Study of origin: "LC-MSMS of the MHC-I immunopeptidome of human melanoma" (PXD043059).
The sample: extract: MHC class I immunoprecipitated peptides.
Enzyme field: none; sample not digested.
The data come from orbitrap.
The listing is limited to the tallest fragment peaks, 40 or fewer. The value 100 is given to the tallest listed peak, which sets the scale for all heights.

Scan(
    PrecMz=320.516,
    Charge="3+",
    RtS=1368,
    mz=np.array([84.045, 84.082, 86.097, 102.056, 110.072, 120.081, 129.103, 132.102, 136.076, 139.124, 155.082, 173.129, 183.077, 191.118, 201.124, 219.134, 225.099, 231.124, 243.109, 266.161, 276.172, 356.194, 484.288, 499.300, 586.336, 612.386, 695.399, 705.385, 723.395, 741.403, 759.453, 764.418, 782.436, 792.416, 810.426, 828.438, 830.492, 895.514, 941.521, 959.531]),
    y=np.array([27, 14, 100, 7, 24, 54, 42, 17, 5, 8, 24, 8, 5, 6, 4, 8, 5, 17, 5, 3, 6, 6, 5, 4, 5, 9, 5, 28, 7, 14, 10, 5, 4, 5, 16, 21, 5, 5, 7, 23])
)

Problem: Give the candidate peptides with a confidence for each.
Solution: EAFKKHSL, 99%

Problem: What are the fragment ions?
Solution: Imm-E-H2O at 84.045, Imm-K-NH3 at 84.082, Imm-L/I at 86.097, a(1) at 102.056, Imm-H at 110.072, Imm-F at 120.081, y(1) at 132.102, b(2)-H2O at 183.077, y(2)-H2O at 201.124, y(2) at 219.134, int(HS) at 225.099, int(KH) at 266.161, int(FK) at 276.172, y(3) at 356.194, y(4) at 484.288, b(5)-H2O at 586.336, y(5) at 612.386, b(6)-H2O at 723.395, b(6) at 741.403, y(6) at 759.453, b(7)-H2O at 810.426, b(7) at 828.438, y(7) at 830.492, precursor at 959.531

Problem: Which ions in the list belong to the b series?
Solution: b6 and b7.

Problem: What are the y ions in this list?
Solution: y1, y2, y3, y4, y5, y6 and y7.